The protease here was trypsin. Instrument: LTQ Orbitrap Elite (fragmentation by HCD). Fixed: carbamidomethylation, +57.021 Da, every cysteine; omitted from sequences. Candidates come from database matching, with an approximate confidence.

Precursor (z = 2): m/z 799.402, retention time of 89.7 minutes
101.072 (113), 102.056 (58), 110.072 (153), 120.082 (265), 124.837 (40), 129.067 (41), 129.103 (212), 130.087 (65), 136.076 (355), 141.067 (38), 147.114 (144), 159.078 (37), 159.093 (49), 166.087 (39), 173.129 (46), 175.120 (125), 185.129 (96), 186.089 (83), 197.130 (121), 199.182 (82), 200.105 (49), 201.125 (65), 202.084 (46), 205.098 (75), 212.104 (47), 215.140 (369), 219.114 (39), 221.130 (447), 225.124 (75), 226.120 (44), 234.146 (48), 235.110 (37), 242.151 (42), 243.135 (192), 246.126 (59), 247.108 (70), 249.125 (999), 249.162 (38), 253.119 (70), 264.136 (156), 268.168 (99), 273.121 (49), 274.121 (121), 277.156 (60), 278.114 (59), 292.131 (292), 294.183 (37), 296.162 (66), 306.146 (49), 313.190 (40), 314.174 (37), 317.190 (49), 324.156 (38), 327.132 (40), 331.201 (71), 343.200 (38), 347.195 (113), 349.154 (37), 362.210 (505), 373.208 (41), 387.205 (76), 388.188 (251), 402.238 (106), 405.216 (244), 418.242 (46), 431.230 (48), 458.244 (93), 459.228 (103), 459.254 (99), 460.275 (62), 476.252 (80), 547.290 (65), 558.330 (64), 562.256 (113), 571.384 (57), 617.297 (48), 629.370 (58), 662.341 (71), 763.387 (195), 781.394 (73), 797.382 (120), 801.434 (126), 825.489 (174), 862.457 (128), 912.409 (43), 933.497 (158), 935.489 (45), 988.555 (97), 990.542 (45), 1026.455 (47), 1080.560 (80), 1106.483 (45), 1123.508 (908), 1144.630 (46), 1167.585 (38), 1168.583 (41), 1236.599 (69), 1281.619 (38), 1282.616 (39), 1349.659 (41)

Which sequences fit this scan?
{"TFLIPNDSYETAAR": "firm, 99%"}

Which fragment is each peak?
102.056	Imm-E
120.082	Imm-F
136.076	Imm-Y
175.120	y1
221.130	a2
249.125	b2
317.190	y3
327.132	internal-PND
362.210	b3
418.242	y4
547.290	y5
562.256	y10++
797.382	y7
912.409	y8
1026.455	y9
1106.483	y10-NH3
1123.508	y10
1236.599	y11
1281.619	b11
1282.616	b11 13C
1349.659	y12
Further peaks fit a co-eluting peptide: ELANSFAVTSDIAEK/2 at m/z 797.91, with y1 147.114, b2 243.135, b3 314.174, y3 347.195, y6 662.341, y7 763.387, y8 862.457, y9 933.497, y10 1080.560